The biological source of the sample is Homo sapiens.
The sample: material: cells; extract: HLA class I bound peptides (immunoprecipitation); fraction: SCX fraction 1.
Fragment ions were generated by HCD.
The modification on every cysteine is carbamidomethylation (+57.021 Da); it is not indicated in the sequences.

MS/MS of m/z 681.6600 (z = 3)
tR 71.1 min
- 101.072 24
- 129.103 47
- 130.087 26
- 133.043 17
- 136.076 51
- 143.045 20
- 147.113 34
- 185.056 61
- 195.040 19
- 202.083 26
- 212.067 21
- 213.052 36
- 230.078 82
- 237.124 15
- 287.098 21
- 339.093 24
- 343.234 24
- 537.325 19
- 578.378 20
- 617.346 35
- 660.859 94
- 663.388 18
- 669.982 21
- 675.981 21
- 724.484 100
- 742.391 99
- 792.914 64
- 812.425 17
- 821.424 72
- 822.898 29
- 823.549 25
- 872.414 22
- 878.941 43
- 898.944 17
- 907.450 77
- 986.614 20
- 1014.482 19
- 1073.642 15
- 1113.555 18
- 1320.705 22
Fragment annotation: y1 +K 147.113 | y3 +PV 343.234 | y6 +PRK 724.484 | y7 +V 823.549 | y8 +Y 986.614 | y9 +S 1073.642 | y9^2 537.325 | y10^2 +C 617.346 | y11 +S 1320.705 | y11^2 660.859 | y12^2 +Y 742.391 | y13^2 +T 792.914 | y14^2 +G 821.424 | y15^2 +N(+0.98) 878.941 | y16^2 +G 907.450 | b2 +DN 230.078 | b3 +G 287.098 | y1-H2O 129.103 | y1-NH3 130.087 | y14-H2O^2 812.425 | y16-NH3^2 898.944 | b2-H2O 212.067 | b2-NH3 213.052 | a2 202.083 | parent-NH3^3 675.981 | internal PRKPV 578.378 | imm C(cam) 133.043 | imm Y 136.076
Proposed peptide: DNGN(+0.98)GTYSCSYVPRKPVK
Match confidence: 99%
Could also be: none
Formula: C87H135N25O30S
Monoisotopic mass: 2041.9527 Da
Precursor mass error: +2.7 ppm
Share of listed intensity explained: 80%
Bond coverage: 13 of 17
Protein match: Filamin-A (FLNA, P21333)
Location: 725-742
Species: Homo sapiens
Precursor neutral mass: 2041.958 Da